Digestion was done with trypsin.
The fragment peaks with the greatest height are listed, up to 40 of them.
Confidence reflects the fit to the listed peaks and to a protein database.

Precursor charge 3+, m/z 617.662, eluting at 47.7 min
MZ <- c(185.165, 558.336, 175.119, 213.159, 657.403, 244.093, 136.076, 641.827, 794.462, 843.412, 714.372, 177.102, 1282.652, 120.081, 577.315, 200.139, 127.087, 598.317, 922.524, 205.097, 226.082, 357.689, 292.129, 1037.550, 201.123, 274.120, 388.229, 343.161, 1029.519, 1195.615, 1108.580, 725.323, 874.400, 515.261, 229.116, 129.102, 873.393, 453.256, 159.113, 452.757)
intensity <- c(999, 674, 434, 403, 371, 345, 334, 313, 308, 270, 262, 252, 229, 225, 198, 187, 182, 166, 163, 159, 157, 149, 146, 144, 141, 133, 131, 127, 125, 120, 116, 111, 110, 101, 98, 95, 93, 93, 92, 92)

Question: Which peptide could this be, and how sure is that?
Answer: IVENISSADQHVGLAAAR
Conf.: 0.99

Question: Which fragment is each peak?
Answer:
175.119 → y1
185.165 → a2
201.123 → internal IS
213.159 → b2
226.082 → internal EN-H2O
244.093 → internal EN
343.161 → internal VEN
388.229 → y4
558.336 → y6
598.317 → y12(2+)
641.827 → y13(2+)
657.403 → y7
794.462 → y8
922.524 → y9
1037.550 → y10
1108.580 → y11
1195.615 → y12
1282.652 → y13